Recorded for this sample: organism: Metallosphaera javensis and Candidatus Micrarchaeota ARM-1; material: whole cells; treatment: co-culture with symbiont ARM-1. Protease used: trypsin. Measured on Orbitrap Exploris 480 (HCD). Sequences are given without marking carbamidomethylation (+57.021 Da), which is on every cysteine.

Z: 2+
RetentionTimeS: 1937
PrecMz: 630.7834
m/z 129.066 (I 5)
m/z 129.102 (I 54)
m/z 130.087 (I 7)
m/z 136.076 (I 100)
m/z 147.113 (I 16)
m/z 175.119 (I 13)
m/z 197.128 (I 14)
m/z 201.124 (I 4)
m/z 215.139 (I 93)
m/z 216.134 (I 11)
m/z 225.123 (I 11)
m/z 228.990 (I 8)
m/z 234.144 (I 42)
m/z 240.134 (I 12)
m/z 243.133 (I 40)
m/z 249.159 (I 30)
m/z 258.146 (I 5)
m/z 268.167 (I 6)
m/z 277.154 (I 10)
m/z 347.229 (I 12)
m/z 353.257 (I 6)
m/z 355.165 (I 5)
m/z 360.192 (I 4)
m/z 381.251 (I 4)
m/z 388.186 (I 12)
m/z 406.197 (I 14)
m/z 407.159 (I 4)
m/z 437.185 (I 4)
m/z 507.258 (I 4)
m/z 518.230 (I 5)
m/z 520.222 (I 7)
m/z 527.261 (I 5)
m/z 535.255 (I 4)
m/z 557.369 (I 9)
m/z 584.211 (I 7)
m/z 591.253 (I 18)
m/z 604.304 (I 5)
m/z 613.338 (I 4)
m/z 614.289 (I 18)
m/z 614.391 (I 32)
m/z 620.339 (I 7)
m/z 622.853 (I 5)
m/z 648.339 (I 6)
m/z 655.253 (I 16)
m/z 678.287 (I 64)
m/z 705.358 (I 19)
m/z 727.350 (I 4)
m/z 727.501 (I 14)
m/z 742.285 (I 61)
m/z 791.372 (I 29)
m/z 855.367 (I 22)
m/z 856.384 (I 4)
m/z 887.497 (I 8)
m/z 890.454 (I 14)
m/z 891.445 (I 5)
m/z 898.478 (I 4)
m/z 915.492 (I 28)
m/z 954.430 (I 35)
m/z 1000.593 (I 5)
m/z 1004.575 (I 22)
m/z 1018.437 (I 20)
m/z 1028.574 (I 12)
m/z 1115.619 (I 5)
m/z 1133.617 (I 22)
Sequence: EIYLSAM[+15.9949]M[+15.9949]DR (high, 99%)
Chemical formula: C52H85N13O19S2
Calculated mass: 1259.5526 Da
Error: -0.3 ppm
Bond coverage: 7 of 9
Neutral mass: 1259.552 Da
Order taken from the database: E1-I2, M8-D9
Fragment assignments: 136.076 is immonium Y; 215.139 is a2; 678.287 is y6-CH4SO; 742.285 is y6; 243.133 is b2; 954.430 is y8-CH4SO; 791.372 is y7-CH4SO; 855.367 is y7; 1018.437 is y8; 591.253 is y5-CH4SO; 655.253 is y5; 406.197 is b3; 175.119 is y1; 388.186 is b3-H2O; 225.123 is b2-H2O; 584.211 is y4; 520.222 is y4-CH4SO; 437.185 is y3